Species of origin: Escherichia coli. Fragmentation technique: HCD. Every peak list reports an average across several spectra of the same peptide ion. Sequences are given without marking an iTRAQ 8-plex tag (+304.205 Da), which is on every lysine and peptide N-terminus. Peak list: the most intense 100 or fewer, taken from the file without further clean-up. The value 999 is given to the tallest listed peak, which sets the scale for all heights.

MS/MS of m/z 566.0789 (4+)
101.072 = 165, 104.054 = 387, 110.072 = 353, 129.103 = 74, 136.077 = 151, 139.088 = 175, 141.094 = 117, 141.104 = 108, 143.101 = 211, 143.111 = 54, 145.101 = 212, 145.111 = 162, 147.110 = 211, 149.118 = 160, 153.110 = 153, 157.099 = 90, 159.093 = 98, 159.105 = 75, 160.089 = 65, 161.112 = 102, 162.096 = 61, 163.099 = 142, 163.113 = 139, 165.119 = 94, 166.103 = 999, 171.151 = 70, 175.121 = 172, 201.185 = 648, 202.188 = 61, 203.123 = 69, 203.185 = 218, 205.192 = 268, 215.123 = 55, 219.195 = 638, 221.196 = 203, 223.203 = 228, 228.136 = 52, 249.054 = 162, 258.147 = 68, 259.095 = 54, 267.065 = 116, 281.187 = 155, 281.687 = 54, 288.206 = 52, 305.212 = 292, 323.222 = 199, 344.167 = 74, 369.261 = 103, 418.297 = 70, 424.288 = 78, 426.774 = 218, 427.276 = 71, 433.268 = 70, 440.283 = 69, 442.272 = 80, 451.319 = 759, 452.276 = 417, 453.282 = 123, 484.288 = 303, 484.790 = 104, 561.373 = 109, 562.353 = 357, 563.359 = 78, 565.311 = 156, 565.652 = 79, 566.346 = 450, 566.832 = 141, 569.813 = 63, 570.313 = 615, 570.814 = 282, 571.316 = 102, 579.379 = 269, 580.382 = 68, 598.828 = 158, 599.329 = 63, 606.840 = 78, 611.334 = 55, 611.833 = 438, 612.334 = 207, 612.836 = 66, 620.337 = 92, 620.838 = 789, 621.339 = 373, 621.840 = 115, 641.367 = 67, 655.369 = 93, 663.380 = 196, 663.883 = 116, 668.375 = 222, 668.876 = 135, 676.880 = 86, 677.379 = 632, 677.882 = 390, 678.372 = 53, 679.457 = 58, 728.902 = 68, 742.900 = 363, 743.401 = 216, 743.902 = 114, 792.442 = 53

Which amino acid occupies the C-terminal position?
That is lysine (K).

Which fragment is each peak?
451.319 y1, 579.379 y2, 369.261 b1^2, 426.774 b2^2, 484.288 b3^2, 570.313 b5^2, 620.838 b6^2, 677.379 b7^2, 742.900 b8^2, 561.373 y2-18, 562.353 y2-17, 611.833 b6-18^2, 668.375 b7-18^2, 101.072 imm(Q), 104.054 imm(M), 305.212 whole tag, 427.276 b2^2 isotope, 484.790 b3^2 isotope, 563.359 y2-17 isotope, 570.814 b5^2 isotope, 571.316 b5^2 2nd isotope, 580.382 y2 isotope, 612.334 b6-18^2 isotope, 612.836 b6-18^2 2nd isotope, 621.339 b6^2 isotope, 621.840 b6^2 2nd isotope, 668.876 b7-18^2 isotope, 677.882 b7^2 isotope, 678.372 b7^2 2nd isotope, 743.401 b8^2 isotope, 743.902 b8^2 2nd isotope

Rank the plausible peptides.
* KDDGN[Deamidated]TIMVVQK (0.99)

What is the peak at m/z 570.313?
m/z 570.313 is due to b5^2, that is, the first 5 residues (KDDGN), charge 2+.

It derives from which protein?
Outer membrane lipoprotein SlyB (slyB, P0A905), residues 118 to 129.